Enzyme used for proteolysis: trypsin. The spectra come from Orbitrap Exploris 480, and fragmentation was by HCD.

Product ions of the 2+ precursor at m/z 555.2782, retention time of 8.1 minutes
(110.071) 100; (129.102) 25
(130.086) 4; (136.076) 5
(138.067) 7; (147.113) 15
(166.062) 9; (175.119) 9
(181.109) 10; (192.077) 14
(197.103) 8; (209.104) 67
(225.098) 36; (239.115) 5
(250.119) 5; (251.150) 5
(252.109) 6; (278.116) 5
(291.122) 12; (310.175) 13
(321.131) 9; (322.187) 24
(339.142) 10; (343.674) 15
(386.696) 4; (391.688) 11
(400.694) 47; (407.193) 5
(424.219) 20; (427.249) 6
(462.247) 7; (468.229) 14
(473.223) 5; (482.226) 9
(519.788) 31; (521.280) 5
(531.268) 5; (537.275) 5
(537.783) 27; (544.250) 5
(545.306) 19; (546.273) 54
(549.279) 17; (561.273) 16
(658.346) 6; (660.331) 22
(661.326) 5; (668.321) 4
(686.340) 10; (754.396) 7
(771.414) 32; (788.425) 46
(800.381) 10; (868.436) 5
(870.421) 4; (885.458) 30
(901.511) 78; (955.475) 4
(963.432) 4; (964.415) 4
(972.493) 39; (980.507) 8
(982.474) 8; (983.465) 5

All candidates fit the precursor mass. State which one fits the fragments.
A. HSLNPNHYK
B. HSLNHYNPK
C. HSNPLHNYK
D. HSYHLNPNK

Selected: C, HSNPLHNYK. Matched b and y fragment ions: 12 for A, 8 for B, 16 for C and 6 for D.

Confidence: 0.99
Peak labels: 147.113 y_1+; 310.175 y_2+; 424.219 y_3+; 561.273 y_4+; 771.414 y_6+; 885.458 y_7+; 972.493 y_8+; 225.098 b_2+; 339.142 b_3+; 549.279 b_5+; 686.340 b_6+; 343.674 b_6++; 800.381 b_7+; 400.694 b_7++; 963.432 b_8+; 482.226 b_8++; 129.102 y_1-H2O+; 130.086 y_1-NH3+; 407.193 y_3-NH3+; 544.250 y_4-NH3+; 754.396 y_6-NH3+; 868.436 y_7-NH3+; 955.475 y_8-NH3+; 321.131 b_3-H2O+; 531.268 b_5-H2O+; 668.321 b_6-H2O+; 391.688 b_7-H2O++; 473.223 b_8-H2O++; 197.103 a_2+; 521.280 a_5+; 658.346 a_6+; 546.273 precursor-H2O++; 250.119 internal NY-CO; 251.150 internal LH; 252.109 internal HN; 278.116 internal NY; 462.247 internal NPLH; 110.071 imm(H); 136.076 imm(Y)
Likely also present: AHLKDIQER (2+, m/z 555.31): 175.119 y_1+; 209.104 b_2+; 322.187 b_3+; 545.306 y_4+; 660.331 y_5+; 788.425 y_6+; 901.511 y_7+